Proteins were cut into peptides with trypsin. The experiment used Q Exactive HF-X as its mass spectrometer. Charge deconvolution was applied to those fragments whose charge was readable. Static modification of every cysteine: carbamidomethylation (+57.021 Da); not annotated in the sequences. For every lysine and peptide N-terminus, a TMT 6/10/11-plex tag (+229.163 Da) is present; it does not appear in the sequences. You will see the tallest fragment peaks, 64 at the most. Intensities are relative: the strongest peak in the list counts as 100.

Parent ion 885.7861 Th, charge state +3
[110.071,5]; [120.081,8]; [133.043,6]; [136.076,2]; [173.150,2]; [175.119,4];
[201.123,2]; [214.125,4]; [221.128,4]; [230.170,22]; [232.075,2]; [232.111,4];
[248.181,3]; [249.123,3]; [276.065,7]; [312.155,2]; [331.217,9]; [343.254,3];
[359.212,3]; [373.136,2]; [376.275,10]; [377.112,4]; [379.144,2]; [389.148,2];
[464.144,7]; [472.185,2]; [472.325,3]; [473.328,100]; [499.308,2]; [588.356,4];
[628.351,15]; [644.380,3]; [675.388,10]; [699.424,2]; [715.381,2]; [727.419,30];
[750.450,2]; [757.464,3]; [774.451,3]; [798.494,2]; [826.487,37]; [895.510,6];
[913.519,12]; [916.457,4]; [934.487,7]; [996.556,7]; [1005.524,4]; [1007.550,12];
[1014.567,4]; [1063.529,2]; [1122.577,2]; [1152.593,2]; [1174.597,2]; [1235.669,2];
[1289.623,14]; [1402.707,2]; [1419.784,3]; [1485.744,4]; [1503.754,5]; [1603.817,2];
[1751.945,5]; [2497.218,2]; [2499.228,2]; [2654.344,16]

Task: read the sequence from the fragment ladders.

The precursor at m/z 885.7861, charge 3+, has a neutral mass of 2654.336 Da.

y series | from C-terminus | start H2O + H+ (19.018):
y1 376.275: +357.257 = K(+229.16)
y2 473.328: +97.053 = P
y3 588.356: +115.028 = D
y4 675.388: +87.032 = S
y5 774.451: +99.063 = V
y6 934.487: +160.036 = C(+57.02)
y7 1005.524: +71.037 = A
y8 1152.593: +147.069 = F
How far from the last y ion to MH+? 1502.75 = a gap of unknown composition

b ladder as read from the N-terminus, with a proton (1.007) as the base:
b1 331.217: +330.210 = T with the terminal +229.16
b3 499.308: +168.091 = a gap that may be A + P (this step gives no order)
b4 628.351: +129.043 = E
b5 727.419: +99.068 = V
b6 826.487: +99.068 = V
b7 913.519: +87.032 = S
b8 1014.567: +101.048 = T
b9 1174.597: +160.030 = C(+57.02)
b10 1289.623: +115.026 = D
b11 1402.707: +113.084 = L/I
b12 1503.754: +101.047 = T

So far the sequence reads T<168.091>EVVSTCDLTFACVSDPK, with masses in place of the unread parts. Read L as L or I.

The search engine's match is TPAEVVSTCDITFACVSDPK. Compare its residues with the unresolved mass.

168.091: PA, 168.090 by calculation
The whole peptide comes to 2654.334 Da, against 2654.336 measured.

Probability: 0.99
Explained peaks: 120.081 is F immonium, 133.043 is C(cam) immonium, 221.128 is int(TF-CO), 230.170 is cleaved tag, 232.075 is int(AC), 249.123 is int(TF), 276.065 is int(CD), 331.217 is b1, 376.275 is y1, 377.112 is int(TCD), 379.144 is int(FAC), 389.148 is int(CDI), 464.144 is int(STCD), 473.328 is y2, 499.308 is b3, 588.356 is y3, 628.351 is b4, 675.388 is y4, 699.424 is a5, 727.419 is b5, 774.451 is y5, 798.494 is a6, 826.487 is b6, 895.510 is b7-H2O, 913.519 is b7, 934.487 is y6, 996.556 is b8-H2O, 1005.524 is y7, 1014.567 is b8, 1152.593 is y8, 1174.597 is b9, 1289.623 is b10, 1402.707 is b11, 1485.744 is b12-H2O, 1503.754 is b12